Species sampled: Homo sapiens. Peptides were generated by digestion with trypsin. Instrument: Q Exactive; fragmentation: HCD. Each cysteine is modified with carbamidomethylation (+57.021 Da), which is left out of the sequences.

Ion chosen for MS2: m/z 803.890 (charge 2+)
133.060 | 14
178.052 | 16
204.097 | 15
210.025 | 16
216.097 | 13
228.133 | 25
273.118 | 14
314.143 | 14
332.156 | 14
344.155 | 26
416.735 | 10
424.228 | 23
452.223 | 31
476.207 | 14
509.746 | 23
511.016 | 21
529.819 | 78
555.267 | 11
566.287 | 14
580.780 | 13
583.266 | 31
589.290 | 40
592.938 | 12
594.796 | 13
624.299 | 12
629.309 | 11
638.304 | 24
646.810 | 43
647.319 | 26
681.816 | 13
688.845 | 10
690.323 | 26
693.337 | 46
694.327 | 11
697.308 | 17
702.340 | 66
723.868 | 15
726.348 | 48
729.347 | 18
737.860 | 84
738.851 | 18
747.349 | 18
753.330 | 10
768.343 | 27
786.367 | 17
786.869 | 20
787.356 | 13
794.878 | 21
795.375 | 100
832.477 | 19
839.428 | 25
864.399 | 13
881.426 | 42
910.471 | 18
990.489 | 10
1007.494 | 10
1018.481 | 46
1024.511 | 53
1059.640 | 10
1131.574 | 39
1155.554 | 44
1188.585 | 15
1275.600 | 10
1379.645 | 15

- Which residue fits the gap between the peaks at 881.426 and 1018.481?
  Delta = 137.055; match: histidine (H) (residue mass 137.059).

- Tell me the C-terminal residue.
  N, asparagine.

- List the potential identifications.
  - LNSHMNALHLGSQAN	0.99

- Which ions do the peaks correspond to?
  133.06 y1 | 204.10 y2 | 216.10 int SQ | 228.13 b2 | 273.12 int GSQ | 314.14 y3-H2O | 332.16 y3 | 344.16 int GSQA | 424.23 a4 | 452.22 b4 | 476.21 y5 | 509.75 b9^2 | 555.27 a5 | 566.29 b10^2 | 583.27 b5 | 589.29 y6 | 594.80 b11^2 | 629.31 b12-H2O^2 | 638.30 y12-NH3^2 | 646.81 y12^2 | 681.82 y13-NH3^2 | 690.32 y13^2 | 693.34 b13-H2O^2 | 697.31 b6 | 702.34 b13^2 | 726.35 y7 | 729.35 b14-NH3^2 | 737.86 b14^2 | 747.35 y14^2 | 768.34 b7 | 794.88 prec-H2O^2 | 795.38 prec-NH3^2 | 839.43 y8 | 864.40 b8-NH3 | 881.43 b8 | 910.47 y9 | 990.49 a9 | 1007.49 y10-NH3 | 1018.48 b9 | 1024.51 y10 | 1131.57 b10 | 1155.55 y11 | 1188.59 b11 | 1379.65 y13

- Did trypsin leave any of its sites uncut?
  None were missed.

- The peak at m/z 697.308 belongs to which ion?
  At m/z 697.308 the ion is b6, which denotes the first 6 residues (LNSHMN), charge 1+.